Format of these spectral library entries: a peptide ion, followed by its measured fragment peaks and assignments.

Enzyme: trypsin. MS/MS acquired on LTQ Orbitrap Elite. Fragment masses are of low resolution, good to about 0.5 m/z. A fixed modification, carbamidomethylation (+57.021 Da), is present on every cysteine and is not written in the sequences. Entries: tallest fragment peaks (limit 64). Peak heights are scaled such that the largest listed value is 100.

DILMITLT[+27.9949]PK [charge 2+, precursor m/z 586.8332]
1. [201.1,33] <a2>
2. [217.1,4]
3. [226.3,3]
4. [229.1,21] <b2>
5. [244.1,8] <y2>
6. [245.1,3]
7. [272.2,4]
8. [297.3,5]
9. [314.3,2] <a3>
10. [337.2,2]
11. [342.2,36] <b3>
12. [345.2,3]
13. [355.2,36] <y3-H2O>
14. [356.0,3] <y3-H2O isotope>
15. [360.2,5]
16. [373.2,3] <y3>
17. [397.3,3]
18. [445.3,5] <a4>
19. [455.2,4] <b4-H2O>
20. [459.3,3]
21. [463.9,4]
22. [468.5,2]
23. [473.1,61] <b4 or y8++>
24. [473.8,5]
25. [484.0,2]
26. [486.3,14] <y4>
27. [488.0,2]
28. [499.4,3]
29. [510.4,2]
30. [511.8,2]
31. [529.4,2]
32. [540.3,7]
33. [541.3,3]
34. [543.3,3]
35. [551.3,3]
36. [555.3,2]
37. [558.4,3]
38. [559.5,2]
39. [605.3,2]
40. [606.4,2]
41. [661.7,3]
42. [669.4,5] <b6-H2O>
43. [682.5,3] <y6-H2O>
44. [687.4,16] <b6>
45. [688.1,2]
46. [700.5,100] <y6>
47. [701.2,2]
48. [743.6,2]
49. [781.0,2]
50. [782.5,25] <b7-H2O>
51. [800.5,19] <b7>
52. [813.6,5] <y7-H2O>
53. [814.3,2]
54. [816.7,3]
55. [831.0,7]
56. [831.6,63] <y7>
57. [832.5,3] <y7 isotope>
58. [865.6,2]
59. [883.5,2]
60. [911.4,5] <b8-H2O>
61. [929.7,5]
62. [944.6,64] <y8>
63. [945.9,2]
64. [968.5,2]
ID confidence: probable